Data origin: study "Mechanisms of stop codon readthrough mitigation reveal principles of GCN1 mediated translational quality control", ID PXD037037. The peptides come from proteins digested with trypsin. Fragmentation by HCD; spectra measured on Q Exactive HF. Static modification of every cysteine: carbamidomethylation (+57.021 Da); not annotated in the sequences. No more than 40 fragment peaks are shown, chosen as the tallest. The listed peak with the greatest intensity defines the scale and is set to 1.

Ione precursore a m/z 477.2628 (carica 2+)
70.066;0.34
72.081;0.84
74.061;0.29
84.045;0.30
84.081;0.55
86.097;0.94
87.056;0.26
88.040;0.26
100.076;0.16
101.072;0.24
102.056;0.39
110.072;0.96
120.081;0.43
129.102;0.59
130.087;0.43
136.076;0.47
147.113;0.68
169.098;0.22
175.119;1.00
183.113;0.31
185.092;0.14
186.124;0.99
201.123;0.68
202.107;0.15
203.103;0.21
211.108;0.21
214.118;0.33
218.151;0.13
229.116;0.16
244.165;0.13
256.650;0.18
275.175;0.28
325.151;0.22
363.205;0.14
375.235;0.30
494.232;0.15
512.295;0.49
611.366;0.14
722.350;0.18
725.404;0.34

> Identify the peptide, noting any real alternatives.
EVNVHSLR
Confidence: 0.99

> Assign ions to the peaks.
m/z 175.12: y1+
m/z 375.24: y3+
m/z 512.30: y4+
m/z 256.65: y4++
m/z 611.37: y5+
m/z 725.40: y6+
m/z 363.21: y6++
m/z 229.12: b2+
m/z 211.11: b2-H2O+
m/z 325.15: b3-H2O+
m/z 102.06: a1+
m/z 201.12: a2+
m/z 186.12: int(VN-CO)
m/z 214.12: int(VN)
m/z 72.08: imm(V)
m/z 84.05: imm(E-H2O)
m/z 86.10: imm(L/I)
m/z 87.06: imm(N)
m/z 110.07: imm(H)

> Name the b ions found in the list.
b2.

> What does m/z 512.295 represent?
The peak at m/z 512.295 is the ion y4+, which here means the last 4 residues (HSLR), charge 1+.

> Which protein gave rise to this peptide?
ABC-type xenobiotic transporter (pgp-2, A0A0K3AQN5, Caenorhabditis elegans), residues 467 to 474.